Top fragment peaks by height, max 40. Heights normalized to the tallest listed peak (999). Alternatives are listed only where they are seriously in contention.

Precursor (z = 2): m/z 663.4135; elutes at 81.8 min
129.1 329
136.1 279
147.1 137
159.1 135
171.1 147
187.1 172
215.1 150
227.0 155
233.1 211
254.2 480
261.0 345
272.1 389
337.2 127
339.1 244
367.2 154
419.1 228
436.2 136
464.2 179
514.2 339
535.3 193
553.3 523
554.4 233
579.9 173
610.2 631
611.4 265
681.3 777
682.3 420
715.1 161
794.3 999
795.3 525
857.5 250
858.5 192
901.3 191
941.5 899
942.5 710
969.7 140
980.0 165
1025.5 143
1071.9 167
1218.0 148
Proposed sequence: IGTIFLAGPPLVK (prob. 0.99)
Elemental formula: C65H108N14O15; Mass error: +0.4 ppm; Intensity explained: 57%; Cleavages seen: 8 of 12; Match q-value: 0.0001
Annotated peaks: 129.1 (y1-H2O) | 147.1 (y1) | 171.1 (b2) | 272.1 (b3) | 367.2 (b4-H2O) | 514.2 (b5-H2O) | 535.3 (y5-H2O) | 553.3 (y5) | 554.4 (y5 13C) | 610.2 (y6) | 611.4 (y6 13C) | 681.3 (y7) | 682.3 (y7 13C) | 794.3 (y8) | 795.3 (y8 13C) | 941.5 (y9)

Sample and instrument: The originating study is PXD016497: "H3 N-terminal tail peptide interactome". Taxon: Xenopus laevis. The sample: material: egg extract; extract: biotinylated H3.3 N-terminal tail peptide pull-down, streptavidin beads. Enzymatic digestion was performed using trypsin. Instrument = Orbitrap Fusion; fragmentation = HCD. Expect fragment mass errors of up to 0.5 m/z.